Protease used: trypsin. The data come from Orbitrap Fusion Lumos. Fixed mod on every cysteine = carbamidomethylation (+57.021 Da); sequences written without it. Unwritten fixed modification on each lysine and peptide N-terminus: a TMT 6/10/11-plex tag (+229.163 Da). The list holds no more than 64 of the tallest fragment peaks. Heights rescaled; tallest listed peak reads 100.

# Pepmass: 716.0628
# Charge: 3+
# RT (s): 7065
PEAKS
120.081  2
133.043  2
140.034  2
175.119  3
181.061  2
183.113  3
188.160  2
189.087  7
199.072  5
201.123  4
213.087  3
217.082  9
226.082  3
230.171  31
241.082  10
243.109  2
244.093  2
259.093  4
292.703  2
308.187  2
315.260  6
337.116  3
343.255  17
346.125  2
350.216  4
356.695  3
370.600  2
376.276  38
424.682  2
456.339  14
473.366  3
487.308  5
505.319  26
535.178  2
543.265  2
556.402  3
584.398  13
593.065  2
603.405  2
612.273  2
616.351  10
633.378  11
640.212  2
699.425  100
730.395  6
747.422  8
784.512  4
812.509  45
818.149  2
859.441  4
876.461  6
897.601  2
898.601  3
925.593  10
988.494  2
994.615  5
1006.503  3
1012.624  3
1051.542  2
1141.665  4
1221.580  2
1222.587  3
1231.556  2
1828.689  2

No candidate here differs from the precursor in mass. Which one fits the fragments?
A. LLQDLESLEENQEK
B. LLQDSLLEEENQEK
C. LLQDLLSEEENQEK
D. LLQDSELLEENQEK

The answer is C. A count of matched b and y ions gives 11 for A, 11 for B, 14 for C and 11 for D.

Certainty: high
Annotation: y1 at 376.276, y2 at 505.319, y3 at 633.378, y4 at 747.422, y5 at 876.461, y8 at 1221.580, b1 at 343.255, b2 at 456.339, b3 at 584.398, b4 at 699.425, b5 at 812.509, b6 at 925.593, b7 at 1012.624, b8 at 1141.665, y2-H2O at 487.308, y3-NH3 at 616.351, y3-H2O++ at 308.187, y4-NH3 at 730.395, y5-NH3 at 859.441, b7-H2O at 994.615, a1 at 315.260, a3 at 556.402, a5 at 784.512, a6 at 897.601, int LS-H2O at 183.113, int SE-CO at 189.087, int SE-H2O at 199.072, int LS at 201.123, int SE at 217.082, int EE-H2O at 241.082, int NQ at 243.109, int QD at 244.093, int EE at 259.093, int SEE at 346.125, cleaved tag at 230.171, y8 isotope at 1222.587